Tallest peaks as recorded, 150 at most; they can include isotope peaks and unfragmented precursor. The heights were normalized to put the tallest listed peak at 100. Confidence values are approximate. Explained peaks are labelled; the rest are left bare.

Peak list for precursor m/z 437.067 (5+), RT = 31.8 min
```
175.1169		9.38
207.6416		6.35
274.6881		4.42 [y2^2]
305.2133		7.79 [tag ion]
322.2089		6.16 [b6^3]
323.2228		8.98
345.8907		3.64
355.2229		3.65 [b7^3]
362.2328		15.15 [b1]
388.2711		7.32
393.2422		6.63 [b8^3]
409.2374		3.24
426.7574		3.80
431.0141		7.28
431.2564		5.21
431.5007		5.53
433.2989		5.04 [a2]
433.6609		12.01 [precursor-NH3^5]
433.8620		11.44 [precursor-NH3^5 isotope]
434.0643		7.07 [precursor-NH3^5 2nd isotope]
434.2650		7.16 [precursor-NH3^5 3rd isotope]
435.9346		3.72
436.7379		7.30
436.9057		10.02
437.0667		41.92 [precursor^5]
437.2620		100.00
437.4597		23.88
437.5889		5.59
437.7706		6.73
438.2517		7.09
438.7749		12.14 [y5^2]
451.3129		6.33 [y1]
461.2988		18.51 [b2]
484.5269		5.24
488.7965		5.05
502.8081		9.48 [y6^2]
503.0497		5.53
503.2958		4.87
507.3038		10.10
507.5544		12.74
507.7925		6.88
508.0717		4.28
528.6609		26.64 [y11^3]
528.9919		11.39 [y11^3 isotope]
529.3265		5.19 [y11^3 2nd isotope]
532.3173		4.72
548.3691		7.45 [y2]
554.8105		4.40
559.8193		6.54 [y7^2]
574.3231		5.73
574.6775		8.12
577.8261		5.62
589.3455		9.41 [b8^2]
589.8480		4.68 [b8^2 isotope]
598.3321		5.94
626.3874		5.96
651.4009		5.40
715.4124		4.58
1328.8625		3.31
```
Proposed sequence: [TMTpro]-GVHLRPVNQTARPK[TMTpro]
How sure: 0.99
Mods: a TMTpro tag on the N-terminus and a TMTpro tag on K14 | Formula: C84[13C]14H167N27[15N]4O24 | Calculated monoisotopic mass: 2180.3151 Da | Taxon: Homo sapiens | Precursor neutral mass: 2180.299 Da

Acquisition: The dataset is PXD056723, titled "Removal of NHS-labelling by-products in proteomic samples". The study's record names Homo sapiens and Bos taurus. Experimental condition: strain: Expi293; material: cell line tryptic peptides; treatment: Tris quench. The protein sample was treated with trypsin for digestion. Instrument = Orbitrap Ascend; fragmentation = HCD.